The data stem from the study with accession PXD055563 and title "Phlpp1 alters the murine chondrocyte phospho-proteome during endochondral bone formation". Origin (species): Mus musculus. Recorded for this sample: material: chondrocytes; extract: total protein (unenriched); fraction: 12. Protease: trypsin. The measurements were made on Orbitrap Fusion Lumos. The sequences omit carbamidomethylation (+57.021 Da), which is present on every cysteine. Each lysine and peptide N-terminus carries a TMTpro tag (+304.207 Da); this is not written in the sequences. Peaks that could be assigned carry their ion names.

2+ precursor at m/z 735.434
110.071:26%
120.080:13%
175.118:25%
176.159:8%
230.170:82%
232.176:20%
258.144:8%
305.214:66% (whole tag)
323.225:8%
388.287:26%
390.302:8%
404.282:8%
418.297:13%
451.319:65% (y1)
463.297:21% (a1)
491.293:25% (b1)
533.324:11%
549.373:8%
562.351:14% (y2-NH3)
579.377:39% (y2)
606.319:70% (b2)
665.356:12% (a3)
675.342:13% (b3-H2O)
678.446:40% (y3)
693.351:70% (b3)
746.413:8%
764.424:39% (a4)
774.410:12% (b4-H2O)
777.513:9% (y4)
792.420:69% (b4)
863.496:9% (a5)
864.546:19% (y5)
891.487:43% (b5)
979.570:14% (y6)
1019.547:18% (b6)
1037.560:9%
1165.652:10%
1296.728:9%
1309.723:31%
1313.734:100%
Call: WDSVVQK
Chance of being right: 0.99
Cleavages seen: 6 of 6
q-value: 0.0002
Source protein: U3 small nucleolar RNA-associated protein 14 homolog A (Utp14a, Q640M1)
Observed mass: 1468.853 Da